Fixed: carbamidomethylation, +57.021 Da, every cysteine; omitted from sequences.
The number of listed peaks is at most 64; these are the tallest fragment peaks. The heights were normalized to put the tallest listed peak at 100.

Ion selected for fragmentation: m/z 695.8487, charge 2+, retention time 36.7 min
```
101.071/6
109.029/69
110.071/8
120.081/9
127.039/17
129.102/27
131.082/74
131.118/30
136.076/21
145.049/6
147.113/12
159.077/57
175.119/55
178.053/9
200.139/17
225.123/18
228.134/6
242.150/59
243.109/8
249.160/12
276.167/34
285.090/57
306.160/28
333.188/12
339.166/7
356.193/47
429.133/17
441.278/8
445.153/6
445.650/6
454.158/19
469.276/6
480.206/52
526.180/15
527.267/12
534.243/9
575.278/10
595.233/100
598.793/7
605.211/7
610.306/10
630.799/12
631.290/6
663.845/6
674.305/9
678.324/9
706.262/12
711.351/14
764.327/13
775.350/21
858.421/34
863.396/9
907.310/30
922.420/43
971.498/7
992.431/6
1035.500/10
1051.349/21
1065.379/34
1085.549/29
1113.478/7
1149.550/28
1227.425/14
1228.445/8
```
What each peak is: 175.119 = y1, 276.167 = y2, 333.188 = y3, 527.267 = y5, 674.305 = y6, 775.350 = y7, 922.420 = y8, 1035.500 = y9, 1149.550 = y10, 575.278 = y10^2+, 242.150 = b2, 356.193 = b3, 469.276 = b4, 610.306 = y6-CH4SO, 711.351 = y7-CH4SO, 858.421 = y8-CH4SO, 1085.549 = y10-CH4SO, 630.799 = y11-NH3^2+, 225.123 = b2-NH3, 339.166 = b3-NH3, 663.845 = p-CH4SO^2+, 101.071 = imm Q, 110.071 = imm H, 120.081 = imm F
Leading candidate: LQNIFTM[Oxidation]GHGTR (0.99)
Calculated mass: 1389.6823 Da; Explained intensity: 36%; Cleavages seen: 9 of 11; Protein: 40S ribosomal protein S4 (Esi_0162_0045, D7FLZ5); Organism: Ectocarpus siliculosus; Precursor neutral mass: 1389.683 Da; Order not fixed by the main ion series: L1-Q2, G8-H9

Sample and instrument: Sample source (organism): Ectocarpus siliculosus. Recorded for this sample: strain: Ec32; material: histones from isolated nuclei; extract: acid-extracted histones, SDS-PAGE gel band, protease digest. enzyme=trypsin. Precursors were fragmented using HCD; instrument: Q Exactive HF-X.